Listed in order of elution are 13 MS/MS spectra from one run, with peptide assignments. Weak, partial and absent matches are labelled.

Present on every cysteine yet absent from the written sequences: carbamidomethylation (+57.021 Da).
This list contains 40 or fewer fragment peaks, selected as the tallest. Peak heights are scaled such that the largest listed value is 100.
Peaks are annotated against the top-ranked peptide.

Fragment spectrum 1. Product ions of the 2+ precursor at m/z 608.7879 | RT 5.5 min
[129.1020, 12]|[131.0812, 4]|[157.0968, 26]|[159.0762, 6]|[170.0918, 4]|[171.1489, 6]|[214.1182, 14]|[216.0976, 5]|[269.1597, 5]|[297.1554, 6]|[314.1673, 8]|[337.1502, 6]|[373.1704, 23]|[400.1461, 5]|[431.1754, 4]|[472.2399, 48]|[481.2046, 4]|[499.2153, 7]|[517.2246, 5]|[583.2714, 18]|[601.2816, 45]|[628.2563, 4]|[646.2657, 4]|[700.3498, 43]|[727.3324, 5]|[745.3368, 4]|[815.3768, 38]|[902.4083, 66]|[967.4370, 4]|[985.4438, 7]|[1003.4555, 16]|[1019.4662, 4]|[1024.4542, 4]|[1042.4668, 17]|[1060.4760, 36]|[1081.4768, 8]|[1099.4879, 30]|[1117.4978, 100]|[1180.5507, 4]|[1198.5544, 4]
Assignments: no ion series assigned
Rank 1: unknown

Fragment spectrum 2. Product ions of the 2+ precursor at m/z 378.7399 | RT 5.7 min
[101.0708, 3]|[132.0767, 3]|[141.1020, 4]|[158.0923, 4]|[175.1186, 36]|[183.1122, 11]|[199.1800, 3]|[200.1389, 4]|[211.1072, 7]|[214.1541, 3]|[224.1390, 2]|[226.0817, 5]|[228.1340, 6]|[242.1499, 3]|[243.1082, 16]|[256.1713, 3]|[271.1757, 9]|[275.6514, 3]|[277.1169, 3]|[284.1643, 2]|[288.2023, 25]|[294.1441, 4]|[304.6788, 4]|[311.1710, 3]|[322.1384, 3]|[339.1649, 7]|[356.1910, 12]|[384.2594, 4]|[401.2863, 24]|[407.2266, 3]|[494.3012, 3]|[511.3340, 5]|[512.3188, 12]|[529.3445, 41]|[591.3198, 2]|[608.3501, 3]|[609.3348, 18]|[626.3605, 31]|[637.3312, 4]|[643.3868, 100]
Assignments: {"y1-NH3": 158.09, "y1": 175.12, "a2": 200.14, "b2-NH3": 211.11, "b2": 228.13, "int. IAG": 242.15, "a3": 271.18, "y2": 288.20, "b4-NH3": 339.16, "b4": 356.19, "y3-NH3": 384.26, "y3": 401.29, "y5-NH3": 512.32, "y5": 529.34}
Rank 1: NIAGLIR
How sure: low
Runners-up: GLGQLIR - very low
The fragments do not clearly separate these candidates.

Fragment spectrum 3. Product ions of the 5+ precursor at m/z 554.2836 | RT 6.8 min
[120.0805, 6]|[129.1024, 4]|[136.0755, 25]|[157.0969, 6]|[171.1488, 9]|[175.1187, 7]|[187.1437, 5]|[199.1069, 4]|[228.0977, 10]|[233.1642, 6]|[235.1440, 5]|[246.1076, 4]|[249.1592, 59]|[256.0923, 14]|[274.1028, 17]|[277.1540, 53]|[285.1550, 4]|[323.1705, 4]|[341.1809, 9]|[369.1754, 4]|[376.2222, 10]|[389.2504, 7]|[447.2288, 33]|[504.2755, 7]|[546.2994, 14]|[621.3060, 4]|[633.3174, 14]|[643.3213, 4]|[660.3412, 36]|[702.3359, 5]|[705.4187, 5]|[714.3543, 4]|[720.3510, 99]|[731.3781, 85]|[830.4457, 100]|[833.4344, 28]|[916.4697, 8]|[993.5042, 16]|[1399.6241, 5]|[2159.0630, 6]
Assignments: no ion series assigned
Rank 1: no reliable match
A peptide near this m/z would explain some peaks: LYVANVGTNR/2 at m/z 553.80, with y1 175.12, b2 277.15, b3 376.22, y4 447.23, y5 546.30, y6 660.34, y7 731.38, y8 830.45

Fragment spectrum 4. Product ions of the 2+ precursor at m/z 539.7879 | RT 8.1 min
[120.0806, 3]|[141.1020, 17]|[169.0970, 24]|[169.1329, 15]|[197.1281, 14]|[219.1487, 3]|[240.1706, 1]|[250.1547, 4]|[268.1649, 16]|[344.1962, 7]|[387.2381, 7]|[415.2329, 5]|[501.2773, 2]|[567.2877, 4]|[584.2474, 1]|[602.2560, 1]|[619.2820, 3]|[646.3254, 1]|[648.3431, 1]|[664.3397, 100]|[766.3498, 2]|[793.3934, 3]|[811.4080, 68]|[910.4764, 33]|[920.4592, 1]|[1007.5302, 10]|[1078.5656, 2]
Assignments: {"imm. F": 120.08, "a2": 141.10, "b2": 169.10, "int. PV-CO": 169.13, "int. PV": 197.13, "a3": 240.17, "b3-H2O": 250.15, "b3": 268.16, "y7-H2O": 793.39, "y7": 811.41, "y8": 910.48, "y9": 1007.53, "precursor": 1078.57}
Rank 1: APVPGSFFTR
How sure: medium

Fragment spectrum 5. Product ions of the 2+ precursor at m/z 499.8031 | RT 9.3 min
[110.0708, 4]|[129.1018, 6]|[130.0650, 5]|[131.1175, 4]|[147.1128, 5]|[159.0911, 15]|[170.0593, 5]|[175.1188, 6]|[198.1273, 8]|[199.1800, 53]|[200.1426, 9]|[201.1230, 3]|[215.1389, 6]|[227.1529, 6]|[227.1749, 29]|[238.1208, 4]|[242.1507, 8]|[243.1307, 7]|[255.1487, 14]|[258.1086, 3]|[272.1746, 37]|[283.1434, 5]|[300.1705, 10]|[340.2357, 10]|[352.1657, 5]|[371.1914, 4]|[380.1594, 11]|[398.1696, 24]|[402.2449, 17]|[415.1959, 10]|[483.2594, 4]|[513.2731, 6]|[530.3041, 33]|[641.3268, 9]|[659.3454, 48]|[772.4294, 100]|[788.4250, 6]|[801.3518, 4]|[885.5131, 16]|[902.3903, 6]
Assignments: {"y1": 175.12, "a2": 199.18, "b2": 227.17, "int. EQ": 258.11, "int. LEQ": 371.19, "y4": 402.24, "y5-NH3": 513.27, "y5": 530.30, "y6": 659.35, "y7": 772.43, "y8": 885.51}
Rank 1: LLLEQGGLR
How sure: high

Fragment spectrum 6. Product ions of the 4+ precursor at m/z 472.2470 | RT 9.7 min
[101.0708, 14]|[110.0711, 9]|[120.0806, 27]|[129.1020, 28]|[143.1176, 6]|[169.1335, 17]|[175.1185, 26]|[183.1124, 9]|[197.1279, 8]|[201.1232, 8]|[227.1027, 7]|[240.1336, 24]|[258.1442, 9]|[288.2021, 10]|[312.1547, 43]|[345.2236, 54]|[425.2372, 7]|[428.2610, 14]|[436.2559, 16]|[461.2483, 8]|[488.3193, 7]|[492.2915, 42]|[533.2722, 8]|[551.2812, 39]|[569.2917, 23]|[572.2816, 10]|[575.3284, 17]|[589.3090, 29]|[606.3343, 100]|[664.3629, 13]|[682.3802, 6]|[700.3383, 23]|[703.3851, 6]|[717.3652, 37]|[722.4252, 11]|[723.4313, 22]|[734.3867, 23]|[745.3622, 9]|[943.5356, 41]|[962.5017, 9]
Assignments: no ion series assigned
Rank 1: not identified

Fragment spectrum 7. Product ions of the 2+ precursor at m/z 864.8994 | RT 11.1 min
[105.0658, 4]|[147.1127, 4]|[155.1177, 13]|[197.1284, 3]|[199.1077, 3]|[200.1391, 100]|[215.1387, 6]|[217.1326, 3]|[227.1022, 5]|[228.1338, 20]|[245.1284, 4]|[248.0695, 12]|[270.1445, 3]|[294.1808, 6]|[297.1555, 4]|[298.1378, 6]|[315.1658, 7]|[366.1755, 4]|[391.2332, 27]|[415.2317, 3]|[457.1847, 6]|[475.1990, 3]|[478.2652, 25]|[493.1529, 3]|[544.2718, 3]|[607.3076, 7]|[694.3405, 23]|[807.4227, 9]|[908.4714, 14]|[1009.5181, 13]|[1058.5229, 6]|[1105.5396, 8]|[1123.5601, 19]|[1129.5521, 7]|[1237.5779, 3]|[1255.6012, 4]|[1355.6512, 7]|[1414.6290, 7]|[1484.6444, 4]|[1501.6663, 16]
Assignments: no ion series assigned
Rank 1: not identified

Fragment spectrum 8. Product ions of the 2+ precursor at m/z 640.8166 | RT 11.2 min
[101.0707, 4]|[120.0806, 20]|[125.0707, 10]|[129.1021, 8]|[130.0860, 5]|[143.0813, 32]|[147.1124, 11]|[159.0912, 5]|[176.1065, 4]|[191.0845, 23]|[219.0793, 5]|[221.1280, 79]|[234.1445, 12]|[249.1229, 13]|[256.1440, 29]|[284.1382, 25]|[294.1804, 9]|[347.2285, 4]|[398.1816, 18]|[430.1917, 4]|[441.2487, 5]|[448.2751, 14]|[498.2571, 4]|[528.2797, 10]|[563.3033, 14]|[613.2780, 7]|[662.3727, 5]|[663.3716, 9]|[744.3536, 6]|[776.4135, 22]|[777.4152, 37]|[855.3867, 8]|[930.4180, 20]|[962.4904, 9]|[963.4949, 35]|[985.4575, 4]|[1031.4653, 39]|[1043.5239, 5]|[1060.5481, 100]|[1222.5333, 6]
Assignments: no ion series assigned
Rank 1: unknown

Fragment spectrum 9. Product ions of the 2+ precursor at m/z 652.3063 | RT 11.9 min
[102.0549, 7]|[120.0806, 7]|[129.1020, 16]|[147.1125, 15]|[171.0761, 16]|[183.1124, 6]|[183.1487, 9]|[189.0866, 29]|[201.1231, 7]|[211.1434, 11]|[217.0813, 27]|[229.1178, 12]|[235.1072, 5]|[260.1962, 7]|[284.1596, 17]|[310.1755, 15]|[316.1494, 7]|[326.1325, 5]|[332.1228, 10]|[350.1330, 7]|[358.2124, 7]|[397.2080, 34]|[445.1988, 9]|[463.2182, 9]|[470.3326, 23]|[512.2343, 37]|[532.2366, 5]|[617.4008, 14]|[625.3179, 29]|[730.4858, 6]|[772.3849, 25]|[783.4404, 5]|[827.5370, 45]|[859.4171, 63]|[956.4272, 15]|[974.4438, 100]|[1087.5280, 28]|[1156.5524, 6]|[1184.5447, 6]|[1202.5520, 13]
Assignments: no ion series assigned
Rank 1: unassigned

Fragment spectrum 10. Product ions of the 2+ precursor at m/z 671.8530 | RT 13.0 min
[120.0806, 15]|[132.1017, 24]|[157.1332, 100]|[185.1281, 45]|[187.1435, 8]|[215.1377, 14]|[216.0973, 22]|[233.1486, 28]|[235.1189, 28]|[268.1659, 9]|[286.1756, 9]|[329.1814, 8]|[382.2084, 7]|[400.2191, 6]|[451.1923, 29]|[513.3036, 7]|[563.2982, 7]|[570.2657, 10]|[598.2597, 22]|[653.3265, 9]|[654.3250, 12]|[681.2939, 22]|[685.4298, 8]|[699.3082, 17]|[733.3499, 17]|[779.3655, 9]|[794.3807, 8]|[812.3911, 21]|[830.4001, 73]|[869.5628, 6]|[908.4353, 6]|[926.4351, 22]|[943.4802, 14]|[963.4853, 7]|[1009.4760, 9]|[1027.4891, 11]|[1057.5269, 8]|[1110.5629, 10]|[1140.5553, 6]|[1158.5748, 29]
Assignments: {"a2": 157.13, "b2": 185.13, "int. LT-CO": 187.14, "int. LT": 215.14, "int. AGS": 216.10, "int. ALT-H2O": 268.17, "int. ALT": 286.18, "b4": 329.18, "b5-H2O": 382.21, "b5": 400.22, "b6": 513.30, "y7-H2O": 812.39, "y7": 830.40, "y8": 943.48, "y11-H2O": 1140.56, "y11": 1158.57}
Rank 1: LAGSALTDKHSDK
How sure: medium

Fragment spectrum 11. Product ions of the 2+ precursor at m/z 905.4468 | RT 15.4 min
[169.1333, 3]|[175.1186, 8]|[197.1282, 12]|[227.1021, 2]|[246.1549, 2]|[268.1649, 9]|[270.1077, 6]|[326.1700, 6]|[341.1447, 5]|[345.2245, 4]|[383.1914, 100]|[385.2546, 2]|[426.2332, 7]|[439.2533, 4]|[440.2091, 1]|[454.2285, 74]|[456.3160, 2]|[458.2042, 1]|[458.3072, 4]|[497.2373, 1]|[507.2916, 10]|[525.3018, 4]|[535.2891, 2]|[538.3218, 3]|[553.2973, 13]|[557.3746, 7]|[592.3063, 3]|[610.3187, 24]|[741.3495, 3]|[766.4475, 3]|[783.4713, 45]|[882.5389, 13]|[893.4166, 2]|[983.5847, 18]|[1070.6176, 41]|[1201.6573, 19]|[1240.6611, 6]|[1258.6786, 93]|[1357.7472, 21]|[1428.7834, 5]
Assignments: no ion series assigned
Rank 1: no reliable match

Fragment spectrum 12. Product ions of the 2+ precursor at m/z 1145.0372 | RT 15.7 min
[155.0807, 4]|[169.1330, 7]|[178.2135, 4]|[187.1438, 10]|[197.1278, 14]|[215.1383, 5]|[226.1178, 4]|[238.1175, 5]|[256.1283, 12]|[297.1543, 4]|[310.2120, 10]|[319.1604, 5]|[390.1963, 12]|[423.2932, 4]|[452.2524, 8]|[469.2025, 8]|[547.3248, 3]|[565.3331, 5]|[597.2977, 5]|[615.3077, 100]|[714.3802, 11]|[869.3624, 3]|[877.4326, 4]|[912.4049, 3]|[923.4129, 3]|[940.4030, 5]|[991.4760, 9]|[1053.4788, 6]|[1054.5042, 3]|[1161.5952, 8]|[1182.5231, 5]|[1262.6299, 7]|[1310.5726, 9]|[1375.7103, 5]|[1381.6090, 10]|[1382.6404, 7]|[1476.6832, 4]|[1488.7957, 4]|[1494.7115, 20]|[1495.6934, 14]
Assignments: no ion series assigned
Rank 1: unidentified

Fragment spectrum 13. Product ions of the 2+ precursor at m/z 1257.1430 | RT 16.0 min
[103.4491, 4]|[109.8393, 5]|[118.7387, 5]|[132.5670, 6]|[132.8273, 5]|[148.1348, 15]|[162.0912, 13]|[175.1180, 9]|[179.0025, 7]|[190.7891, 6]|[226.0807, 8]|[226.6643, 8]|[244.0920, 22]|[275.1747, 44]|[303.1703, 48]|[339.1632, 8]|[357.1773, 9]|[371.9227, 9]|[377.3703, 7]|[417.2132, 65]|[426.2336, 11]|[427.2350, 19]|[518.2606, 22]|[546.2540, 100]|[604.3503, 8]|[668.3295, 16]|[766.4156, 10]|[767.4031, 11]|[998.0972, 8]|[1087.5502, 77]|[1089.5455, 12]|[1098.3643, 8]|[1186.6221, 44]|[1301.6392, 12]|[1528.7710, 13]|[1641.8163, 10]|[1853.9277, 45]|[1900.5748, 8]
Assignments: no ion series assigned
Rank 1: unassigned

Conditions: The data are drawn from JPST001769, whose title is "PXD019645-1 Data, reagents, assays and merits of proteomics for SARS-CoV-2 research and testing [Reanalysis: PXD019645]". Enzyme: trypsin. Source instrument: Orbitrap Fusion Lumos.